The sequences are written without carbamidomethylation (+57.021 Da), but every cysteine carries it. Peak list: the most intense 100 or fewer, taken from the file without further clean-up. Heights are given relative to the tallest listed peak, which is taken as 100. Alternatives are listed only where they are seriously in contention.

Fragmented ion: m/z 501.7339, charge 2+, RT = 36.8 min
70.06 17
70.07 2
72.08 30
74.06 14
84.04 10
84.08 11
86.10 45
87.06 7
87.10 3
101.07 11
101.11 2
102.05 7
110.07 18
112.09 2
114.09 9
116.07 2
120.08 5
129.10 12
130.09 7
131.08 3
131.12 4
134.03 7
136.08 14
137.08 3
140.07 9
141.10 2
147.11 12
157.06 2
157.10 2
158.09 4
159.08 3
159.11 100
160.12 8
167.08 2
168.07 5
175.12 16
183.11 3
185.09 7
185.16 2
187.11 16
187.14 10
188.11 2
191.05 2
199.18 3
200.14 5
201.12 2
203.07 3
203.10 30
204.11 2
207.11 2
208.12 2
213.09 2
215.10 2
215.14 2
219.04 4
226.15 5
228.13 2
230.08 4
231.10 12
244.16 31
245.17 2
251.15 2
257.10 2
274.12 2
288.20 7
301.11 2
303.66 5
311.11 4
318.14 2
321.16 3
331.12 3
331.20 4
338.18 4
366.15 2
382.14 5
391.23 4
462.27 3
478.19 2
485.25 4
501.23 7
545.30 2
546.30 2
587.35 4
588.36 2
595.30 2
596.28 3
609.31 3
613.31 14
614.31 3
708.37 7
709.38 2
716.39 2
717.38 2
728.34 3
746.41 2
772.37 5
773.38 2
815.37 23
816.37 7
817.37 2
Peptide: TEYM(+15.99)AFPK 0.95
Modifications: oxidation on M4
Molecular formula: C46H67N9O14S
Calculated monoisotopic mass: 1001.4528 Da
Backbone bonds with an ion: 6 of 7
Order taken from the database: T1-E2
Assignments:
y1: 147.11
y2: 244.16
y3: 391.23
y4: 462.27
y5: 609.31
y6: 772.37
b2: 231.10
y1-H2O: 129.10
y1-NH3: 130.09
y2-H2O: 226.15
y5-CH4SO: 545.30
y6-CH4SO: 708.37
b2-H2O: 213.09
a1: 74.06
a2: 203.10
int(M(+15.99)AF): 366.15
int(YM(+15.99)A): 382.14
immonium P: 70.06
immonium E-H2O: 84.04
immonium K-NH3: 84.08
immonium K: 101.11
immonium E: 102.05
immonium F: 120.08
immonium Y: 136.08
immonium Y isotope: 137.08
a2 isotope: 204.11
y2 isotope: 245.17
y6-CH4SO isotope: 709.38

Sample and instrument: Organisms in this study: Caenorhabditis elegans and Homo sapiens. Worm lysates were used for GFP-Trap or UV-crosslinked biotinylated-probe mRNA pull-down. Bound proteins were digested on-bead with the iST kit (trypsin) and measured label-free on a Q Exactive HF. Digestion protease: trypsin. The peptide ions were fragmented by HCD; the mass spectrometer was Q Exactive HF.